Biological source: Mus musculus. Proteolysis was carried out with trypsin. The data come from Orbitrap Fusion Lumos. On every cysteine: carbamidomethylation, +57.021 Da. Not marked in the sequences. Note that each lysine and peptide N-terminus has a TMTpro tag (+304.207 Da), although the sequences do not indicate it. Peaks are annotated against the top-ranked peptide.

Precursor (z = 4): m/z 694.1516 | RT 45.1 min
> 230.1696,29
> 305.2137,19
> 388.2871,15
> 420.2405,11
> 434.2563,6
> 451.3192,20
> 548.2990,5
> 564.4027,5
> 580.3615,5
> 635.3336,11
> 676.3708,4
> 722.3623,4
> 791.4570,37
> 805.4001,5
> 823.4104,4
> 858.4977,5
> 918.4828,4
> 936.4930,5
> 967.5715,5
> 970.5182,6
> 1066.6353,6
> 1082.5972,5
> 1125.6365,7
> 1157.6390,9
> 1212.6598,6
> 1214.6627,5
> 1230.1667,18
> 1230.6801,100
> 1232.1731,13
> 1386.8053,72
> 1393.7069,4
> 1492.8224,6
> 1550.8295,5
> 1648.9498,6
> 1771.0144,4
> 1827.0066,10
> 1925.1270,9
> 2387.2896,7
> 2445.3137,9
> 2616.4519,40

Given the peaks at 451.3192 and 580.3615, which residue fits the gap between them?
It works out to 129.0423, which fits glutamate (E) (residue mass 129.0426).

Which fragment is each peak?
305.2137 -> tag ion; 434.2563 -> b(1); 451.3192 -> y(1); 580.3615 -> y(2); 676.3708 -> b(7)++; 791.4570 -> y(4); 1125.6365 -> b(5); 1550.8295 -> b(9); 1648.9498 -> y(9)

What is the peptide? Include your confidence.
{"ESGDKPEAQKPNEK": "99%"}
Likely also present: DQSSTLK [z=2] - 548.2990 -> b(2); 564.4027 -> y(2); 635.3336 -> b(3); 722.3623 -> b(4); 823.4104 -> b(5); 936.4930 -> b(6); 967.5715 -> y(6)